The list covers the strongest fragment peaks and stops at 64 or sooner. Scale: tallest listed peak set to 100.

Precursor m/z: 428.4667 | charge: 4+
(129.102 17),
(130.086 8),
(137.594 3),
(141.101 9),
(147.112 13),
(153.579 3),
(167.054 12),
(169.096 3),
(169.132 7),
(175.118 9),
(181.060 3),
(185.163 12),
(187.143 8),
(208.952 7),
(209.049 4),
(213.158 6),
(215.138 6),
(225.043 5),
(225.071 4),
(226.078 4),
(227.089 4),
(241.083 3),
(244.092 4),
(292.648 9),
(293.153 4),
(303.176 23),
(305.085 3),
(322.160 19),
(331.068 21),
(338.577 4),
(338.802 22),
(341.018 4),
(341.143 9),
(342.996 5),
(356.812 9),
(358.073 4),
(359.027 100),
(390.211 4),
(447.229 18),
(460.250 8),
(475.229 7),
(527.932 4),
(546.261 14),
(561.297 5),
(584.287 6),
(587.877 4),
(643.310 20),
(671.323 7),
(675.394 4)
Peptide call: ENTERPVTISHGTNR
Probability: 0.90
Modifications: none; Formula: C69H115N25O26; Precursor mass error: -4.0 ppm; Source protein: UDP-N-acetylglucosamine 2-epimerase-like protein (NITMOv2_3399, A0A0K2GFR0); Organism: Nitrospira moscoviensis; Order not shown by the fragments: T3-I9, T13-N14
Annotation:
(129.102 17) = ?,
(130.086 8) = ?,
(137.594 3) = ?,
(141.101 9) = ?,
(147.112 13) = ?,
(153.579 3) = ?,
(167.054 12) = ?,
(169.096 3) = ?,
(169.132 7) = ?,
(175.118 9) = y1+,
(181.060 3) = ?,
(185.163 12) = ?,
(187.143 8) = ?,
(208.952 7) = ?,
(209.049 4) = ?,
(213.158 6) = ?,
(215.138 6) = ?,
(225.043 5) = ?,
(225.071 4) = ?,
(226.078 4) = b2-H2O+,
(227.089 4) = ?,
(241.083 3) = ?,
(244.092 4) = b2+,
(292.648 9) = y5++,
(293.153 4) = ?,
(303.176 23) = ?,
(305.085 3) = ?,
(322.160 19) = ?,
(331.068 21) = ?,
(338.577 4) = ?,
(338.802 22) = ?,
(341.018 4) = ?,
(341.143 9) = ?,
(342.996 5) = ?,
(356.812 9) = ?,
(358.073 4) = ?,
(359.027 100) = ?,
(390.211 4) = y3+,
(447.229 18) = y4+,
(460.250 8) = ?,
(475.229 7) = ?,
(527.932 4) = y14+++,
(546.261 14) = ?,
(561.297 5) = ?,
(584.287 6) = y5+,
(587.877 4) = ?,
(643.310 20) = ?,
(671.323 7) = y6+,
(675.394 4) = ?

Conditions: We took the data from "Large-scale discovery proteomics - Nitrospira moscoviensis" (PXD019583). Taxonomy: Nitrospira moscoviensis. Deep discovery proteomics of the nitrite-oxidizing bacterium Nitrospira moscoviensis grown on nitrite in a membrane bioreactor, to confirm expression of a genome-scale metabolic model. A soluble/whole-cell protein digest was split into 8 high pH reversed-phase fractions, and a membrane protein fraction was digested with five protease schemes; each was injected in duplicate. Sample details: run type: fraction series; strain: M-1; genome: NZ_CP011801.1; material: cells; medium: NOB mineral salts medium with nitrite; setting: membrane bioreactor, steady state; extract: soluble protein fraction, high pH reversed-phase fractionated; fraction: high pH fraction 2. Protein digestion was performed with trypsin. Instrument = Q Exactive.